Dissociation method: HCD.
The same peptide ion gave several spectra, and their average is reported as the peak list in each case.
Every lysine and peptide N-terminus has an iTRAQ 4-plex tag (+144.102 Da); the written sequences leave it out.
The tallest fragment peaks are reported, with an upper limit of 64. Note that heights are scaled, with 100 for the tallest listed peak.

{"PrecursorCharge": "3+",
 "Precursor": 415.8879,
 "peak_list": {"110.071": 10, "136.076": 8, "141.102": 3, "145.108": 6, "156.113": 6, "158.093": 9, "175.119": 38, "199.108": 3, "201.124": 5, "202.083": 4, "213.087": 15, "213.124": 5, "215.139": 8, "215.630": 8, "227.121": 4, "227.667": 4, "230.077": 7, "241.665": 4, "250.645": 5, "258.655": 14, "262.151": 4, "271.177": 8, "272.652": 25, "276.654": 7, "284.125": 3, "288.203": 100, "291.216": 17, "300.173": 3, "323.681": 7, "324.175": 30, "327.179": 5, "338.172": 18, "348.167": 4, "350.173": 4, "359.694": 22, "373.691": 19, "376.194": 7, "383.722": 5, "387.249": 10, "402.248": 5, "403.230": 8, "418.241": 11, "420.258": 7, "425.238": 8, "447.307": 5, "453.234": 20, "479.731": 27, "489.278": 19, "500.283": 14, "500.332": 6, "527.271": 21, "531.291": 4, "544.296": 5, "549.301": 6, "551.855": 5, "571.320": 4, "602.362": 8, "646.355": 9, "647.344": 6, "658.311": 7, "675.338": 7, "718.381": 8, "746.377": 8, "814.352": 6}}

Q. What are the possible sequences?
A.
1) ERNMAPDLR	99%

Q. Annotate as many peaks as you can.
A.
ion	m/z
y1	175.119
y2	288.203
y3	403.230
y4	500.283
y4²⁺	250.645
y5	571.320
b2²⁺	215.630
b3	544.296
b3²⁺	272.652
b4	675.338
b4²⁺	338.172
b5	746.377
b5²⁺	373.691
b7²⁺	479.731
y1-NH3	158.093
y2-NH3	271.177
b3-NH3	527.271
b4-NH3	658.311
a4	647.344
a5	718.381
internal PD	213.087
internal APD	284.125
cleaved tag	145.108

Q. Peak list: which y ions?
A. y1, y2, y3, y4 and y5.

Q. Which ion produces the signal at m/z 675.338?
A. Identity of m/z 675.338: b4 - the first 4 residues (ERNM), charge 1+.